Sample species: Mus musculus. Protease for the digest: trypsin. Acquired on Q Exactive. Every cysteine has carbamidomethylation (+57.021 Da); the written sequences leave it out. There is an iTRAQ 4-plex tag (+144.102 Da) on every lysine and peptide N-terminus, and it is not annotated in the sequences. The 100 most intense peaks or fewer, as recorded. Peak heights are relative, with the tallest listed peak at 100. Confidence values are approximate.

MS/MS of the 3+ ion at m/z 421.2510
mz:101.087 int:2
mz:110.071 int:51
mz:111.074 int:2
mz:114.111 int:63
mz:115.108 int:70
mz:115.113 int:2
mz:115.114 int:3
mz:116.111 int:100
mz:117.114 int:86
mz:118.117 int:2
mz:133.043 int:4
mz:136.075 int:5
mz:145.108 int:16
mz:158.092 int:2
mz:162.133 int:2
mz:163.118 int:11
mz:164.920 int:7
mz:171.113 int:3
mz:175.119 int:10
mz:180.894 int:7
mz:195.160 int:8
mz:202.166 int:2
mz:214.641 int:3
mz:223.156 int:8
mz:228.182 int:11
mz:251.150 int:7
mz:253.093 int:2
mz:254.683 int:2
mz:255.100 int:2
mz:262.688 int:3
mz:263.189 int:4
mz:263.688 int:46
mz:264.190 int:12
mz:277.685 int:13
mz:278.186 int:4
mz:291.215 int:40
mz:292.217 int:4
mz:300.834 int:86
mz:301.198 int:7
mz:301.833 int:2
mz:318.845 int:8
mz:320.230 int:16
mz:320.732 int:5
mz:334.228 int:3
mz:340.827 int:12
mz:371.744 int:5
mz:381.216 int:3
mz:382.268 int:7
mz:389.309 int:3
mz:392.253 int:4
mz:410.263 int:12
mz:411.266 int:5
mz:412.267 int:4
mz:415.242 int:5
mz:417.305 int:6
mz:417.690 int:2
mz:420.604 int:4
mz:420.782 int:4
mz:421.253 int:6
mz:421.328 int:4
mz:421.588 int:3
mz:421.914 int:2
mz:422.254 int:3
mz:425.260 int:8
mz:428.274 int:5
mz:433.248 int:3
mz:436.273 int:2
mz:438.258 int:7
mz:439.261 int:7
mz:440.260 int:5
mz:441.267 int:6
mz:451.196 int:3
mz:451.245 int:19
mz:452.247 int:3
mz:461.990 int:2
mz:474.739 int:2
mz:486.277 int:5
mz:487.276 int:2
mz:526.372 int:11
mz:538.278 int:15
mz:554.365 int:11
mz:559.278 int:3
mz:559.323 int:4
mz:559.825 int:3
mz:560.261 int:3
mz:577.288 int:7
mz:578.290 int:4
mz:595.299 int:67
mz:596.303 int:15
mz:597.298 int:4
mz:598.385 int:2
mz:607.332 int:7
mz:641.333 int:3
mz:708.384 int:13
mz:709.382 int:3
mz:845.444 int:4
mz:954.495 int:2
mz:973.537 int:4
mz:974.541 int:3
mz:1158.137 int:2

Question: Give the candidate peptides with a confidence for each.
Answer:
* KHIGSCK | near certain, 99%

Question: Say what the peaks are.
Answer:
- reporter ion, 116.11
- reporter ion, 117.11
- reporter ion, 115.11
- y4+, 595.30
- reporter ion, 114.11
- immonium H, 110.07
- y1+, 291.22
- y2+, 451.25
- whole tag, 145.11
- y4+ isotope, 596.30
- y3+, 538.28
- y5+, 708.38
- b2++, 277.69
- a2+, 526.37
- b2+, 554.37
- y4-H2O+, 577.29
- prec+++, 421.25
- b1+, 417.31
- y6+, 845.44
- y1+ isotope, 292.22
- immonium C(cam), 133.04
- b2++ isotope, 278.19
- y4-H2O+ isotope, 578.29
- reporter ion, 115.11
- y2+ isotope, 452.25
- prec+++ isotope, 421.59
- y5+ isotope, 709.38
- a1+, 389.31
- b3++, 334.23
- reporter ion isotope, 118.12
- reporter ion, 115.11
- immonium H isotope, 111.07

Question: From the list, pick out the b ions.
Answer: b1, b2 and b3.

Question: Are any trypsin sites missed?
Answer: No cut occurred after K1, so the count is 1.

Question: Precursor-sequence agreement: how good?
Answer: The deviation from the calculated m/z of 421.2519 is -2.1 ppm.